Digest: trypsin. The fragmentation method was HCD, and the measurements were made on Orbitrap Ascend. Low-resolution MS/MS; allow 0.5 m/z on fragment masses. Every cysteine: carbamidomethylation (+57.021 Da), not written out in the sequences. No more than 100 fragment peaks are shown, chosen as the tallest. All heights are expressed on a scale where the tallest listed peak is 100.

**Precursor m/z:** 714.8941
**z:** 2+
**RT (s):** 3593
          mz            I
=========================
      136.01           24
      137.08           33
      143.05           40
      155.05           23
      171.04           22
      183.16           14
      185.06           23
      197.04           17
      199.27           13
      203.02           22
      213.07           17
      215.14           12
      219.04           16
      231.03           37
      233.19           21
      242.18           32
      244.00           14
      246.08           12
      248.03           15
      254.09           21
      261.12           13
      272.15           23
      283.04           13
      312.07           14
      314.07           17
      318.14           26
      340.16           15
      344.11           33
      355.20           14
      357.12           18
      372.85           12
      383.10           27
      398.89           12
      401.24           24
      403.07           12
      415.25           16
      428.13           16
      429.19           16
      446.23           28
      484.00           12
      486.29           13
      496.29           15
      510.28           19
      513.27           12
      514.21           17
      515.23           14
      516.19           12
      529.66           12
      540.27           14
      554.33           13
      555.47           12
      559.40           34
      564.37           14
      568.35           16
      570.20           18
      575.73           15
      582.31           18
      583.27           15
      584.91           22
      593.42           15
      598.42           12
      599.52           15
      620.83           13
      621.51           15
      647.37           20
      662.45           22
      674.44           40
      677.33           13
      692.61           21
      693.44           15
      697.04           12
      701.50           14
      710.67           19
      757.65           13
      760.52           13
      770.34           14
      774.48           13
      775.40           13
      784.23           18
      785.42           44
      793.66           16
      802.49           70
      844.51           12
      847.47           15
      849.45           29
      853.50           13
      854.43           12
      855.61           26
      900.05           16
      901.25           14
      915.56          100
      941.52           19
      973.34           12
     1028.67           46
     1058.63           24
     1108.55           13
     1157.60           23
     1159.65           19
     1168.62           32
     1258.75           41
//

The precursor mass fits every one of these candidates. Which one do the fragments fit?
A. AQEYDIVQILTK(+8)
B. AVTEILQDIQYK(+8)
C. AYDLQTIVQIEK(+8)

B - AVTEILQDIQYK(+8).

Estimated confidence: confident
Assignments: y1 (155.05), y2 (318.14), y3 (446.23), y4 (559.40), y5 (674.44), y6 (802.49), y7 (915.56), y8 (1028.67), y9 (1157.60), y10 (1258.75), b2 (171.04), b3 (272.15), b4 (401.24), b5 (514.21), y1-18 (137.08), y6-17 (785.42), b5-18 (496.29), b8-17 (853.50), a2 (143.05), a5 (486.29), Imm-Y (136.01)